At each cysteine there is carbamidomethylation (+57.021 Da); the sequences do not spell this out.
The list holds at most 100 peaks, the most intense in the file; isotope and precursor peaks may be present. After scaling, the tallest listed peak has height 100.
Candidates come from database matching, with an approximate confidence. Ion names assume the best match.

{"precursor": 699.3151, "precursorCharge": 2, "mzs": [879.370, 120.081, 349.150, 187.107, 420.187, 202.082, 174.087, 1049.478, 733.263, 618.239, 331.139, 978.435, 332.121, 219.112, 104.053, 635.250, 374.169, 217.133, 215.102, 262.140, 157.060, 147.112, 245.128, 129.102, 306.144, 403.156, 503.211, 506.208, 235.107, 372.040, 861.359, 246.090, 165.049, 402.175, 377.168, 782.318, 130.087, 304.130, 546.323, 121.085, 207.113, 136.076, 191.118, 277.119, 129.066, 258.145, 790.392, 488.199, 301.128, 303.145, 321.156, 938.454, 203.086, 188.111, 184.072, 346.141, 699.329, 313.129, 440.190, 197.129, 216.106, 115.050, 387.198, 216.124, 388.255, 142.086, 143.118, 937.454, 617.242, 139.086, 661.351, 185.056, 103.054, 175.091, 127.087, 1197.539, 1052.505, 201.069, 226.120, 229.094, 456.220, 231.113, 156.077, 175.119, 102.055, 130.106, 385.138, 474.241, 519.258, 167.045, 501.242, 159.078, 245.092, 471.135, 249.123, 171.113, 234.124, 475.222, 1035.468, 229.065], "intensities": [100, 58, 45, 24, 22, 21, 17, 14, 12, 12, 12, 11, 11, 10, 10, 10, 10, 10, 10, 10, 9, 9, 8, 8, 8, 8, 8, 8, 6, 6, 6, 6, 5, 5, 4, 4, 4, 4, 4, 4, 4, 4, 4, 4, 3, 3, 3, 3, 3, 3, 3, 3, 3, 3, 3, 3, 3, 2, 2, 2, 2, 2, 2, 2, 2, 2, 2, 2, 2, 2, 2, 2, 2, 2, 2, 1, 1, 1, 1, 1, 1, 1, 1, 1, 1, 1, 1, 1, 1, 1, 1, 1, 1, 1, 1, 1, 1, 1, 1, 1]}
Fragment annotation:
- 879.370: y7
- 120.081: imm F
- 349.150: b3
- 420.187: b4
- 202.082: b2
- 174.087: a2
- 1049.478: y9
- 733.263: int(PFEEDD)
- 618.239: int(PFEED)
- 331.139: b3-H2O
- 978.435: y8
- 332.121: b3-NH3
- 219.112: int(FA)
- 635.250: y5
- 374.169: int(PFE)
- 217.133: int(PF-CO)
- 262.140: y2
- 147.112: y1
- 245.128: int(PF)
- 129.102: y1-H2O
- 306.144: int(SFA)
- 403.156: b4-NH3
- 503.211: int(PFEE)
- 506.208: y4
- 235.107: int(SF)
- 861.359: y7-H2O
- 402.175: b4-H2O
- 377.168: y3
- 782.318: y6
- 130.087: y1-NH3
- 121.085: imm F 13C
- 207.113: int(SF-CO)
- 191.118: int(FA-CO)
- 277.119: int(FE)
- 488.199: y4-H2O
- 321.156: a3
- 203.086: b2 13C
- 184.072: b2-H2O
- 440.190: y7 2+
- 197.129: int(VP)
- 143.118: int(AV-CO)
- 617.242: y5-H2O
- 185.056: b2-NH3
- 175.091: a2 13C
- 102.055: imm E
- 130.106: y1-H2O 13C
- 519.258: b5
- 501.242: b5-H2O
- 249.123: int(FE-CO)
- 171.113: int(AV)
Match: NSFAVPFEEDDK 0.99
Mods: none | Calculated monoisotopic mass: 1396.6147 Da | Matched intensity: 77% | Source protein: Proteasome regulatory particle lid subunit (DASC09_044240, A0AAV5QQV5) | Residues: 60-71 | Stretches of unproven order: N1-S2

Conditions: Organism: Saccharomycopsis capsularis. Sample conditions: strain: NRRL Y-17639; genotype: tRNA-Leu(CAG) deletion; material: cells; treatment: sporulation condition; medium: YM agar; time: 24 days at 25 °C. The protease used was trypsin. Spectra from Q Exactive. Peaks come from MaxQuant's processed lists, in which most multiply charged fragments are given as 1+.